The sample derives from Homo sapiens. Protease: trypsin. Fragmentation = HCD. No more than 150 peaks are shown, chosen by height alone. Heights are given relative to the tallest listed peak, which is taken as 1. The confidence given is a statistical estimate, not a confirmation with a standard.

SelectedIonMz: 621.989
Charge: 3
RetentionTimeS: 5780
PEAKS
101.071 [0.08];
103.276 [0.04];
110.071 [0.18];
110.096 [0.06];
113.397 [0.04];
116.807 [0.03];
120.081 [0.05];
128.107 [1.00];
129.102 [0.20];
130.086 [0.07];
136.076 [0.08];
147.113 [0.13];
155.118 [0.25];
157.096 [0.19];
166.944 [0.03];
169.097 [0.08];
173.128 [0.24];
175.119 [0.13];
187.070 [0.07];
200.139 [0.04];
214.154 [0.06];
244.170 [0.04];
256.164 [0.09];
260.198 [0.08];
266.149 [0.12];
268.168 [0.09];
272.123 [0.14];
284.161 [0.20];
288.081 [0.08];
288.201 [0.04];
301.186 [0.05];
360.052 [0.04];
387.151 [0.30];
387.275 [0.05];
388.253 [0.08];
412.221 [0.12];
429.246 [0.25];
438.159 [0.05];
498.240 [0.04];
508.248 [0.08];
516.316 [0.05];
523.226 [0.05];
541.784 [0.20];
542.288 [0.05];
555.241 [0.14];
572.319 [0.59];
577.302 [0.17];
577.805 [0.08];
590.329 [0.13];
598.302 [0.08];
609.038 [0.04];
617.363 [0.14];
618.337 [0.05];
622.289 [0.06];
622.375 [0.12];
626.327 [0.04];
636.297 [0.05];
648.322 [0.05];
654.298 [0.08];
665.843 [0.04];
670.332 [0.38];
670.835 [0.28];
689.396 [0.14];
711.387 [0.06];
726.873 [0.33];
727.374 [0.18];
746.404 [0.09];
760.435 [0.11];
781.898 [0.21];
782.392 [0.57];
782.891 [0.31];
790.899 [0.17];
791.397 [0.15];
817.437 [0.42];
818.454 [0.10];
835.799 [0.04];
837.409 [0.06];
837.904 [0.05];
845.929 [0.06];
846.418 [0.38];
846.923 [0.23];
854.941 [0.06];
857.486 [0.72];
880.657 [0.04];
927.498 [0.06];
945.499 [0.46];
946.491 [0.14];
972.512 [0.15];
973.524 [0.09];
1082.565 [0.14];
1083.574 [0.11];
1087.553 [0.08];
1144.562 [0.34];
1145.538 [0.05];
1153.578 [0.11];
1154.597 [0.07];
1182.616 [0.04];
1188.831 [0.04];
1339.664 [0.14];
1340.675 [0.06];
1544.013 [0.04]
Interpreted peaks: 175.119 is y1 +R, 288.201 is y2 +L, 387.275 is y3 +V, 516.316 is y4 +E, 617.363 is y5 +T, 746.404 is y6 +E, 817.437 is y7 +A, 945.499 is y8 +Q, 1082.565 is y9 +H, 541.784 is y9++, 1153.578 is y10 +A, 577.302 is y10++, 1339.664 is y12 +GE, 670.332 is y12++, 726.873 is y13++ +L, 790.899 is y14++ +Q, 854.941 is y15++ +Q, 284.161 is b2 +[+42.0106]-LQ, 412.221 is b3 +Q, 782.392 is b7, 927.498 is y8-H2O, 781.898 is y14-H2O++, 845.929 is y15-H2O++, 846.418 is y15-NH3++, 266.149 is b2-H2O, 128.107 is a1, 256.164 is a2, 187.070 is int(GE), 101.071 is Imm-Q, 110.071 is Imm-H, 542.288 is y9++ 13C, 577.805 is y10++ 13C, 670.835 is y12++ 13C, 727.374 is y13++ 13C, 791.397 is y14++ 13C, 846.923 is y15-NH3++ 13C, 1083.574 is y9 13C, 1340.675 is y12 13C
Matches:
  [+42.0106]-LQQLGEAHQAETEVLR - confident
Molecular formula: C79H130N24O28; Calculated monoisotopic mass: 1862.9486 Da; Explained intensity: 51%; Bonds covered: 14 of 15; Source protein: Nuclear mitotic apparatus protein 1 (NUMA1, Q14980); Position in protein: 771-786; Species: Homo sapiens